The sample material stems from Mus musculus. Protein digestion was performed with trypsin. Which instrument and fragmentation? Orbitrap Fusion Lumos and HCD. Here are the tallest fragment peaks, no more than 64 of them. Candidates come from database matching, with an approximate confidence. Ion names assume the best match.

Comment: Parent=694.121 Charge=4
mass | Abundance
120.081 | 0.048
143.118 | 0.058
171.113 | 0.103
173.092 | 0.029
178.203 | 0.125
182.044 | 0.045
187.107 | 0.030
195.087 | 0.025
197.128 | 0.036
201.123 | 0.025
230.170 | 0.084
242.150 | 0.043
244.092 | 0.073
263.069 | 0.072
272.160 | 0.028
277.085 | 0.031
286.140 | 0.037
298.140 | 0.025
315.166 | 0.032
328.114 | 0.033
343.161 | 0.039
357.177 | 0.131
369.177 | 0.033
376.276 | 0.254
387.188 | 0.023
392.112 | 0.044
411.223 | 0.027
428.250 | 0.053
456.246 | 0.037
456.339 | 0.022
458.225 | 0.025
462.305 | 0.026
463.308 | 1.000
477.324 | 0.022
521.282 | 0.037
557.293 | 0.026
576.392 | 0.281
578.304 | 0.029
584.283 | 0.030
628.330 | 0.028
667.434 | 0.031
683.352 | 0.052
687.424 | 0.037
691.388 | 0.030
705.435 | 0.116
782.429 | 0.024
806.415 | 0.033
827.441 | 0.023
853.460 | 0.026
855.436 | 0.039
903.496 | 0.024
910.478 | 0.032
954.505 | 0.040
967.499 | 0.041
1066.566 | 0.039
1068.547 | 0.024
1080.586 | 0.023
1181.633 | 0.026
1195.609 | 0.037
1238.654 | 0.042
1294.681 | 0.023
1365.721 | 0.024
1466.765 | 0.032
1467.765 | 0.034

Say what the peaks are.
120.081	imm. F
143.118	a2
171.113	b2
173.092	internal-TA
195.087	internal-GH
201.123	internal-VT
230.170	cleaved tag
242.150	b3
244.092	internal-GAD
263.069	internal-DM[+15.9949]
272.160	internal-VTA
277.085	internal-M[+15.9949]E
286.140	internal-ADV
343.161	internal-GADV
357.177	b4
376.276	y1
387.188	internal-ADVT
392.112	internal-DM[+15.9949]E
428.250	a5
456.246	b5
463.308	y2
557.293	b6
576.392	y3
628.330	b7
687.424	y4-H2O
705.435	y4
903.496	y6-CH4SO
967.499	y6
1080.586	y7
1466.765	b15
1467.765	b15 isotope

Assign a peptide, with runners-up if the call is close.
LGADVTAVEFLGHVGGIGIDM[+15.9949]EISK[+229.1629] (99%)

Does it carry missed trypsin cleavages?
Missed cleavages: none.

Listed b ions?
b2, b3, b4, b5, b6, b7 and b15.

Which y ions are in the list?
y1, y2, y3, y4, y6 and y7.

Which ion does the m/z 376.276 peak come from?
mz=376.276; ion=y1; description=the last residue (K), charge 1+